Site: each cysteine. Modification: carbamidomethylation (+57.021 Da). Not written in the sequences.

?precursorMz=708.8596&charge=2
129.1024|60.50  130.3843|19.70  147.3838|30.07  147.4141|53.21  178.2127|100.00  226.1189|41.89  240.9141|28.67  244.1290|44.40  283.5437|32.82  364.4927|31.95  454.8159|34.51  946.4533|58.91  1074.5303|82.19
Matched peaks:
946.4533,y7
1074.5303,y8
244.1290,b2
129.1024,y1-H2O
226.1189,b2-H2O
Hits:
1. DKVQWDEQLQK [high]
Calculated monoisotopic mass: 1415.7045 Da
Organism: Trichoplusia ni
Observed mass: 1415.705 Da
Order taken from the database: D1-K2, W5-K11

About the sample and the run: The study's record names Spodoptera frugiperda and Trichoplusia ni. Sample conditions: strain: High Five; material: cells; extract: tryptic peptides, high pH reversed-phase prefractionated; method: MaxQuant Andromeda peak list, HCD FTMS. Proteolytic enzyme: trypsin. Charge deconvolution was applied to those fragments whose charge was readable.